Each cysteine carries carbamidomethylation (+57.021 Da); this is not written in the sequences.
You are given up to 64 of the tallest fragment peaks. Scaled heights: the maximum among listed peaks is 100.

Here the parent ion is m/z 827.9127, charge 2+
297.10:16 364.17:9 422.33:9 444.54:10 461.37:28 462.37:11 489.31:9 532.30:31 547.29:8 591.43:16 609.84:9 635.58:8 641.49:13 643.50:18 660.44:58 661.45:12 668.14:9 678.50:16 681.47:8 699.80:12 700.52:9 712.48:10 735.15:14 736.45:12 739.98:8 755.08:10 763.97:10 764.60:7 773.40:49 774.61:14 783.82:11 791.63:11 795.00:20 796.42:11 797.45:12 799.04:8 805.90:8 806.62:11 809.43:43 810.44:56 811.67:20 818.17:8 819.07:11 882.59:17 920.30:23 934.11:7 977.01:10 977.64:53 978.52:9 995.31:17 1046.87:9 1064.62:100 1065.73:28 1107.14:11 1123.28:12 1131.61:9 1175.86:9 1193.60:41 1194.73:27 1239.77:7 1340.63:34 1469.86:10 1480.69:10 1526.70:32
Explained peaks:
ion	m/z
b3-H2O	297.10
y4	461.37
y9^2 or b9-H2O^2	489.31
y5	532.30
b5	591.43
y6	660.44
b6	678.50
y14^2	763.97
y7	773.40
parent-H2O^2	819.07
b8	882.59
y8	920.30
y9	977.64
y10	1064.62
y10 iso1	1065.73
y11	1193.60
y12	1340.63
y13	1469.86
b14	1480.69
y14	1526.70
Possible peptides:
  KGEFESGFIQAGQTR, 0.99
Chemical formula: C72H111N21O24
Monoisotopic mass: 1653.8111 Da
Backbone bonds with an ion: 12 of 14
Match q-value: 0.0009
Order not shown by the fragments: G12-T14

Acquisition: Sample conditions: organism: Thraustochytrium sp; strain: ATCC 26185; material: cells; treatment: NaCl 0 g/L. Peptides were produced with trypsin as the protease. The method of fragmentation was CID. Fragment tolerance: 0.5 m/z.